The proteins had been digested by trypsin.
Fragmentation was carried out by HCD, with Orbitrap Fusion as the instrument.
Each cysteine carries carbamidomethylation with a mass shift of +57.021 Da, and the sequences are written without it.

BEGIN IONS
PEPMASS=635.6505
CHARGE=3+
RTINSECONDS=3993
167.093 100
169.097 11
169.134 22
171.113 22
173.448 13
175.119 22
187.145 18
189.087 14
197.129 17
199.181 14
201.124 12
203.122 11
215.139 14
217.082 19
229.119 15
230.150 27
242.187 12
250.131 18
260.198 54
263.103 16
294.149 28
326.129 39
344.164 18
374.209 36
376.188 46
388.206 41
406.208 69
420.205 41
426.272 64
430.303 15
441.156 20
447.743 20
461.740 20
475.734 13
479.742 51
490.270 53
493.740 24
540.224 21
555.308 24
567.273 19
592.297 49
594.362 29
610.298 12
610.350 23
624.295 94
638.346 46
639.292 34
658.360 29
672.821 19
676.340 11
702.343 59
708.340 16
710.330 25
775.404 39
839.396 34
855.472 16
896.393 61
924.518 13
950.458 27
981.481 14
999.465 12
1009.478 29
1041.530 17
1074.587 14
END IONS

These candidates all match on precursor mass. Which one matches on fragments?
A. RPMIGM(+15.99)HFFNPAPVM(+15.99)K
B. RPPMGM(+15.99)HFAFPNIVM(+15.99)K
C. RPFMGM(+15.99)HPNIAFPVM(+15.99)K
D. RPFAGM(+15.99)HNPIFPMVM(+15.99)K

Option A.

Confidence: 0.90
Not ruled out: RPM(+15.99)IGMHFFNPAPVM(+15.99)K, probability 0.10
Peak annotations (first sequence): y2-64 = 230.15, y2 = 294.15, internal PVM(+15.99) = 344.16, y3-17 = 376.19, b7^2 = 420.21, y4-64 = 426.27, y4 = 490.27, b8^2 = 493.74, b5 = 555.31, b9^2 = 567.27, y6-64 = 594.36, b10^2 = 624.30, b6-64 = 638.35, y6 = 658.36, b11^2 = 672.82, b6 = 702.34, b12^2 = 708.34, b7-64 = 775.40, b7 = 839.40, y8-64 = 855.47